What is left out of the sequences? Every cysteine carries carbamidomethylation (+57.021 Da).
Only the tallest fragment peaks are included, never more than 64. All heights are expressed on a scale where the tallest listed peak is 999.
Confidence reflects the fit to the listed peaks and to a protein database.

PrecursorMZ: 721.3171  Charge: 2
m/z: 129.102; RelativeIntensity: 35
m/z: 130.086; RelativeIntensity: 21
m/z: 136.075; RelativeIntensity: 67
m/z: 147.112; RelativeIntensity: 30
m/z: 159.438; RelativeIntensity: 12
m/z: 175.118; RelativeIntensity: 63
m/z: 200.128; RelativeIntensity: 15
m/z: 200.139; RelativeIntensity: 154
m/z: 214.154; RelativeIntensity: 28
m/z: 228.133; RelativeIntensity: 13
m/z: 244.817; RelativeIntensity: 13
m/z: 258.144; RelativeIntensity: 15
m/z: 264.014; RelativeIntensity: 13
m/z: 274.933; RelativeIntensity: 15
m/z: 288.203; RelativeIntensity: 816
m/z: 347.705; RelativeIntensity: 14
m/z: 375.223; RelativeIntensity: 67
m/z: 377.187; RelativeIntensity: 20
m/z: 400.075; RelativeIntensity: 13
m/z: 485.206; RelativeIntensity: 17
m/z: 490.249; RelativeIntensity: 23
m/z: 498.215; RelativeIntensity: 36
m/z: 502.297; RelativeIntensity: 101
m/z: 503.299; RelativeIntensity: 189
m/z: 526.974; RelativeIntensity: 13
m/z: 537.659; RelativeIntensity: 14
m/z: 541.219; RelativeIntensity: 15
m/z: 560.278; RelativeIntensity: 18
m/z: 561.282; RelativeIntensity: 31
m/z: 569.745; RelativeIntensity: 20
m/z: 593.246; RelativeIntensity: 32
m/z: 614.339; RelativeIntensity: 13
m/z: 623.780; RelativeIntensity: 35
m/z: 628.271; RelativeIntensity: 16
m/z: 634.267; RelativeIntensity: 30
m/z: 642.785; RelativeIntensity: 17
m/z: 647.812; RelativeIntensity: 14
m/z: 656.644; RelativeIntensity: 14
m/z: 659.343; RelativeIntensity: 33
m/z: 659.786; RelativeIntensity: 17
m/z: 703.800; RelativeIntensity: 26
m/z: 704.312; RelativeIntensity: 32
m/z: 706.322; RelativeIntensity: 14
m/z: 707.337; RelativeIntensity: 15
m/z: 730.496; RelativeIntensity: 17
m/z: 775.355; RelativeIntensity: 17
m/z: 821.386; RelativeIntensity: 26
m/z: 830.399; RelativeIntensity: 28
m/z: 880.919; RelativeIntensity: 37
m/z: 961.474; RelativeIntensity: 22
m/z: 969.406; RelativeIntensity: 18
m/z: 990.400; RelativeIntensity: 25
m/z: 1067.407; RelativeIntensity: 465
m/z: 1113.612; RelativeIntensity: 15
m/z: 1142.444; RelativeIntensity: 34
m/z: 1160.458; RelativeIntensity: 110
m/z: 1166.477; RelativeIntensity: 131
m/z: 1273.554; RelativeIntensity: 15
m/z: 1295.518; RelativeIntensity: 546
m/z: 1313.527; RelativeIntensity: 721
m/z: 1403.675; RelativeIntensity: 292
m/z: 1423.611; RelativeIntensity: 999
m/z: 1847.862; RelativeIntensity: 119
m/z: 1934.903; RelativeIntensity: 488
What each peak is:
- 147.112: y1
- 375.223: y3
- 490.249: y4
- 561.282: y5
- 990.400: y8
- 258.144: b3
- 1067.407: b10
- 1166.477: b11
- 1295.518: b12
- 129.102: y1-H2O
- 130.086: y1-NH3
- 228.133: int AVG
- 136.075: immonium Y
Putative peptide: SAVGHEYVADVEK + a calcium ion in place of two protons (+37.947 Da) (site open)
Match probability: 0.90
Other contenders: n/a
Protein's organism: Mus musculus

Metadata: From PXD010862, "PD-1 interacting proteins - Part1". The sample was taken from Mus musculus. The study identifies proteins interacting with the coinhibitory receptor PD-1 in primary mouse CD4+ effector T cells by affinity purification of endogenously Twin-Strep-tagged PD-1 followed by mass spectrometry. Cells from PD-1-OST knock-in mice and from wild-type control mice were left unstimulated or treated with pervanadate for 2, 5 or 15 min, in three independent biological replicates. Experimental condition: material: CD4+ effector T cells; extract: Strep-Tactin affinity purification of PD-1 complexes. Peptides were generated by digestion with trypsin. The instrument was Orbitrap Fusion Lumos. The software merged each recognised isotope cluster into one peak at charge 1.